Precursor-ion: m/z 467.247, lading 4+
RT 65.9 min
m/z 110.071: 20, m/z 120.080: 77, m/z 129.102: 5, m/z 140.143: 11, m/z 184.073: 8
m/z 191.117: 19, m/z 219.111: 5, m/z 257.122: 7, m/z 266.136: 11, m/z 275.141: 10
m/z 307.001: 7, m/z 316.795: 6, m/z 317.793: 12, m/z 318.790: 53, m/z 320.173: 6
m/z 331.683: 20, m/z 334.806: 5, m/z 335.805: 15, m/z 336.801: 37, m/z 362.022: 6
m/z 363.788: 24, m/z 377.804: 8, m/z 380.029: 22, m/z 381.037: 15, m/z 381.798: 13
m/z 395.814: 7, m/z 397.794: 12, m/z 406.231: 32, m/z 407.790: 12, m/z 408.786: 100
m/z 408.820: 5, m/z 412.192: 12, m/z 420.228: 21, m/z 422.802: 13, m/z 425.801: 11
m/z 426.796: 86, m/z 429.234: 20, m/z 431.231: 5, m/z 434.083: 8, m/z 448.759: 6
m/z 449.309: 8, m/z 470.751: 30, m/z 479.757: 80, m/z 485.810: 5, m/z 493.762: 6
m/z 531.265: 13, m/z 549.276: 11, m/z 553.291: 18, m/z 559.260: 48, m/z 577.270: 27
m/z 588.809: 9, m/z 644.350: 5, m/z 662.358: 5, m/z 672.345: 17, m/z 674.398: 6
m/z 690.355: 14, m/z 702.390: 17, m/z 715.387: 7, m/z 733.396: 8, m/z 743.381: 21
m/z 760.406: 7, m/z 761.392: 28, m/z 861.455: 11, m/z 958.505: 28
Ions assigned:
257.122 → y2
760.406 → y6
861.455 → y7
431.231 → y7²⁺
958.505 → y8
479.757 → y8²⁺
320.173 → y8³⁺
553.291 → y9²⁺
588.809 → y10²⁺
577.270 → b5
690.355 → b6
761.392 → b7
470.751 → y8-H2O²⁺
412.192 → b4-H2O
559.260 → b5-H2O
672.345 → b6-H2O
743.381 → b7-H2O
715.387 → b13-NH3²⁺
549.276 → a5
662.358 → a6
733.396 → a7
702.390 → internal PTLRAY
110.071 → imm H
120.080 → imm F
Proposed sequence: EGRSFLAFPTLRAYHT - 0.90
Modifications: none
Elemental formula: C86H128N24O23
Calculated monoisotopic mass: 1864.9584 Da
Organism: Homo sapiens
Measured neutral mass: 1864.959 Da

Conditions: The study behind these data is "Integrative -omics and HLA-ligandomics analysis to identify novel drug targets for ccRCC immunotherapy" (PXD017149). The specimen is from Homo sapiens. Undigested sample; no protease applied. Spectra were acquired by HCD fragmentation; the instrument was LTQ Orbitrap.